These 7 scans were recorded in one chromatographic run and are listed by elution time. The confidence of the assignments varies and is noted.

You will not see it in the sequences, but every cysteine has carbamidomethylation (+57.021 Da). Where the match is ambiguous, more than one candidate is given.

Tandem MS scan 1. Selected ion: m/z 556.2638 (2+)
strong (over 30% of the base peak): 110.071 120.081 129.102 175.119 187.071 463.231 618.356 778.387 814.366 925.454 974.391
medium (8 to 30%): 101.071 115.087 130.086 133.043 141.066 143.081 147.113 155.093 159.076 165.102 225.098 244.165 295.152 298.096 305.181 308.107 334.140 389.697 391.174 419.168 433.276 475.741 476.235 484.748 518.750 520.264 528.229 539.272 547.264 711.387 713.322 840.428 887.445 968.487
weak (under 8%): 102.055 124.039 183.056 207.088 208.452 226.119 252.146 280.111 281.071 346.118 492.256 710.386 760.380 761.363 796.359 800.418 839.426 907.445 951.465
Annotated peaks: [(101.071, "Q immonium"), (102.055, "E immonium"), (120.081, "F immonium"), (129.102, "y1-H2O+"), (130.086, "y1-NH3+"), (133.043, "C(cam) immonium"), (147.113, "y1+"), (159.076, "a2+"), (187.071, "b2+"), (280.111, "int FC-CO"), (305.181, "y3+"), (308.107, "int FC"), (334.140, "b3+"), (346.118, "int CGQ"), (389.697, "y7++"), (433.276, "y4+"), (463.231, "y8++"), (518.750, "y9-H2O++"), (618.356, "y6+"), (760.380, "y7-H2O+"), (761.363, "y7-NH3+"), (778.387, "y7+"), (907.445, "y8-H2O+"), (925.454, "y8+")]
First choice: GEFCGQKGTK (0.99)
Matched intensity: 48%
Cleavages seen: 6 of 9

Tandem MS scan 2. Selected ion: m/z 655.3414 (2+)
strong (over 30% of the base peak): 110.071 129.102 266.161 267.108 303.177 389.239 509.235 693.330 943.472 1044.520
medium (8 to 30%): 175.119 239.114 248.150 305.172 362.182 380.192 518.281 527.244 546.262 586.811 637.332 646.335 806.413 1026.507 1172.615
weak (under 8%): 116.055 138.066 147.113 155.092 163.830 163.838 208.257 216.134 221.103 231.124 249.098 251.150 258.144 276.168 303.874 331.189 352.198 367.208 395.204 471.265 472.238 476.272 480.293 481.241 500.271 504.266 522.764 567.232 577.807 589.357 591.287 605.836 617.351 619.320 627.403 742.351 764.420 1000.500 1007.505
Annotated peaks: [(110.071, "H immonium"), (175.119, "y1+"), (221.103, "int TH-H2O"), (239.114, "int TH"), (248.150, "b2-H2O+"), (251.150, "int HI"), (266.161, "b2+"), (303.177, "y3+"), (352.198, "int THI"), (367.208, "b3+"), (472.238, "y9++"), (476.272, "a4+"), (480.293, "int KTHI"), (504.266, "b4+"), (522.764, "y10++"), (546.262, "y6+"), (577.807, "y11-H2O++"), (586.811, "y11++"), (589.357, "a5+"), (617.351, "b5+"), (646.335, "prec-H2O++"), (693.330, "y7+"), (764.420, "b6+"), (806.413, "y8+"), (943.472, "y9+"), (1007.505, "b9+"), (1026.507, "y10-H2O+"), (1044.520, "y10+"), (1172.615, "y11+")]
First choice: HKTHIFGADGAR (0.99)
Matched intensity: 61%
Cleavages seen: 8 of 11

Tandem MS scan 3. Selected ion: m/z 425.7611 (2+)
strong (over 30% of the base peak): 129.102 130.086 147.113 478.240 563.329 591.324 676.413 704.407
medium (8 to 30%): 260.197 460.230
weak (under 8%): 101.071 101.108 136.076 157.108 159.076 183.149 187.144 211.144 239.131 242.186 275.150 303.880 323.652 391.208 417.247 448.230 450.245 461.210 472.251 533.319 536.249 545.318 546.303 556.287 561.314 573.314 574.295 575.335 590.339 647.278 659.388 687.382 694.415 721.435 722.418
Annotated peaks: [(101.108, "K immonium"), (129.102, "y1-H2O+"), (130.086, "y1-NH3+"), (136.076, "Y immonium"), (147.113, "y1+"), (159.076, "int AS"), (242.186, "y2-H2O+"), (260.197, "y2+"), (391.208, "b3+"), (417.247, "prec-NH3++"), (450.245, "a4+"), (460.230, "b4-H2O+"), (461.210, "b4-NH3+"), (478.240, "b4+"), (563.329, "a5+"), (573.314, "b5-H2O+"), (574.295, "b5-NH3+"), (591.324, "b5+"), (676.413, "a6+"), (687.382, "b6-NH3+"), (694.415, "y6+"), (704.407, "b6+")]
First choice: RYASLLK (0.99)
Matched intensity: 89%
Cleavages seen: 5 of 6

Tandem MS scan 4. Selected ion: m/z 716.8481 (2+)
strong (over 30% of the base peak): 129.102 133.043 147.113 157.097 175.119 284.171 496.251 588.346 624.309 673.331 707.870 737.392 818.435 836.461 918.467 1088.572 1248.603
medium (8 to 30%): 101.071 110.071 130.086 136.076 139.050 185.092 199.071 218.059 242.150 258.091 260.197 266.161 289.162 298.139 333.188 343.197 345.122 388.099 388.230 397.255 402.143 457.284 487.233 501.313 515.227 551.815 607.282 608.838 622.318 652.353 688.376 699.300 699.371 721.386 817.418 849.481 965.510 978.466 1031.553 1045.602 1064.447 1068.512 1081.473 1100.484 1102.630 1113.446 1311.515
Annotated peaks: [(101.071, "Q immonium"), (110.071, "H immonium"), (129.102, "y1-H2O+"), (130.086, "y1-NH3+"), (133.043, "C(cam) immonium"), (136.076, "Y immonium"), (147.113, "y1+"), (157.097, "a2+"), (185.092, "b2+"), (266.161, "y2-H2O+"), (284.171, "y2+"), (345.122, "b3+"), (397.255, "y3+"), (402.143, "b4+"), (487.233, "a5+"), (515.227, "b5+"), (673.331, "y11++"), (688.376, "y5+"), (817.418, "y6+"), (918.467, "y7+"), (1031.553, "y8+"), (1088.572, "y9+"), (1248.603, "y10+")]
First choice: SPCGLTEQYLHK (0.99)
Matched intensity: 36%
Cleavages seen: 10 of 11

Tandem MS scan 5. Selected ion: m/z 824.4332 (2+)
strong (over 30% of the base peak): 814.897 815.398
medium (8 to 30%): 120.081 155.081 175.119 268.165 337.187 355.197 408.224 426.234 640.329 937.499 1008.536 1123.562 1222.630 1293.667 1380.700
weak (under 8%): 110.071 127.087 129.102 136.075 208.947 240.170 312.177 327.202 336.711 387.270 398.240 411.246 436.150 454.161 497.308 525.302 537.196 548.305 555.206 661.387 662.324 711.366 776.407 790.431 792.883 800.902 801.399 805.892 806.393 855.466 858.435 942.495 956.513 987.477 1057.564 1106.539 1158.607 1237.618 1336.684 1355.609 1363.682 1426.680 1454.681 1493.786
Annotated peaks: [(120.081, "F immonium"), (175.119, "y1+"), (268.165, "int VPA"), (327.202, "a4+"), (337.187, "b4-H2O+"), (355.197, "b4+"), (398.240, "a5+"), (408.224, "b5-H2O+"), (426.234, "b5+"), (640.329, "b7+"), (661.387, "y5+"), (790.431, "y6+"), (858.435, "b9+"), (987.477, "b10+"), (1008.536, "y8+"), (1222.630, "y10+"), (1293.667, "y11+")]
First choice: TGVPADVFAENMKLR (0.35); else TGVAPVDFAENMKLR (0.30); else TGVAPDVFAENMKLR (0.05)

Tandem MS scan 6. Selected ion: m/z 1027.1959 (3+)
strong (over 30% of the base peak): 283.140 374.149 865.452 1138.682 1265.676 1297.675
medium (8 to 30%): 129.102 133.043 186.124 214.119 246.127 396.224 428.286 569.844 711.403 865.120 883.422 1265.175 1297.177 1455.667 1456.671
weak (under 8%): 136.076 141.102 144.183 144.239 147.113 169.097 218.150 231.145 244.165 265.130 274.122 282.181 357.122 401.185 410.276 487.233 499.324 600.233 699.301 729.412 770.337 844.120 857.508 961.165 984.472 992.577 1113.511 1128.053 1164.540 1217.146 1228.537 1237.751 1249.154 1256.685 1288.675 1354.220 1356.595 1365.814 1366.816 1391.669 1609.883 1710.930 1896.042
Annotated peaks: [(129.102, "y1-H2O+"), (133.043, "C(cam) immonium"), (147.113, "y1+"), (186.124, "a2+"), (214.119, "b2+"), (218.150, "y2+"), (282.181, "int PAL"), (357.122, "b3-NH3+"), (374.149, "b3+"), (396.224, "int QVPA"), (410.276, "y4-H2O+"), (428.286, "y4+"), (487.233, "b4+"), (499.324, "y5+"), (569.844, "y11++"), (600.233, "int PPEM[Oxidation]E"), (699.301, "int PPEM[Oxidation]EV"), (711.403, "y7-H2O+"), (729.412, "y7+"), (857.508, "y8+"), (1138.682, "y11+"), (1237.751, "y12+"), (1265.175, "y24-CH4SO++"), (1297.177, "y24++"), (1365.814, "y13+"), (1366.816, "y13+ isotope"), (1609.883, "y15+"), (1710.930, "y16+")]
First choice: NVCLPPEM[Oxidation]EVALTEDQVPALKTEAPLAK (0.99)
Matched intensity: 47%
Cleavages seen: 14 of 27

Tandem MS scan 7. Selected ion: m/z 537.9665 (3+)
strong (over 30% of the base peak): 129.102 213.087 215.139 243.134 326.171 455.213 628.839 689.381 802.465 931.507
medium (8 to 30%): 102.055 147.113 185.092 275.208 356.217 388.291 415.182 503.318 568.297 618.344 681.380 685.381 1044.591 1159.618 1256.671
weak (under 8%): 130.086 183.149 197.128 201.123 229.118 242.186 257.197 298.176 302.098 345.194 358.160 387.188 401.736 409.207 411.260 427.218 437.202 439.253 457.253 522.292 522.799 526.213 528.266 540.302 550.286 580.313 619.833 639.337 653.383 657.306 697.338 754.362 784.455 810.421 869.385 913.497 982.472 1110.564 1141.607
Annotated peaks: [(102.055, "E immonium"), (129.102, "y1-H2O+"), (130.086, "y1-NH3+"), (147.113, "y1+"), (185.092, "int PD-CO"), (201.123, "int DL-CO"), (213.087, "int PD"), (215.139, "a2+"), (229.118, "int DL"), (242.186, "int LK"), (243.134, "b2+"), (257.197, "y2-H2O+"), (275.208, "y2+"), (302.098, "int ADD"), (326.171, "int IPD"), (345.194, "y6++"), (356.217, "b3+"), (358.160, "int DLE"), (388.291, "y3+"), (401.736, "y7++"), (415.182, "int LADD"), (439.253, "int IPDL"), (455.213, "int EIPD"), (457.253, "y8-H2O++"), (503.318, "y4+"), (522.799, "y9++"), (540.302, "a5+"), (550.286, "b5-H2O+"), (568.297, "b5+"), (580.313, "y10++"), (618.344, "y5+"), (619.833, "y11-H2O++"), (628.839, "y11++"), (639.337, "int PDLELA"), (653.383, "a6+"), (681.380, "b6+"), (685.381, "y12++"), (689.381, "y6+"), (784.455, "y7-H2O+"), (802.465, "y7+"), (810.421, "b7+"), (913.497, "y8-H2O+"), (931.507, "y8+"), (1044.591, "y9+"), (1141.607, "y10-H2O+"), (1159.618, "y10+"), (1256.671, "y11+")]
First choice: IEIPDLELADDLKK (0.99)
Matched intensity: 92%
Cleavages seen: 12 of 13

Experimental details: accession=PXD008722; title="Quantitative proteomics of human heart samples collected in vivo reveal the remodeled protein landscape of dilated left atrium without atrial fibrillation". The sample comes from Homo sapiens. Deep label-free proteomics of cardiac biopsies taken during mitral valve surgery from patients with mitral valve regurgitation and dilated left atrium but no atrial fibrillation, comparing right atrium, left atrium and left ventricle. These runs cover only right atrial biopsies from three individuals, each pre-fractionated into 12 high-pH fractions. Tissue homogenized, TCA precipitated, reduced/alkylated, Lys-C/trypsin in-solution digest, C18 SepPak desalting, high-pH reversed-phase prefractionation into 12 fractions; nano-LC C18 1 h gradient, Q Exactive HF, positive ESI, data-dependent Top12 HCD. Sample conditions: material: right atrium biopsy; clinical group: mitral valve regurgitation; fraction: 9. For digestion, trypsin was used. Fragmentation by HCD.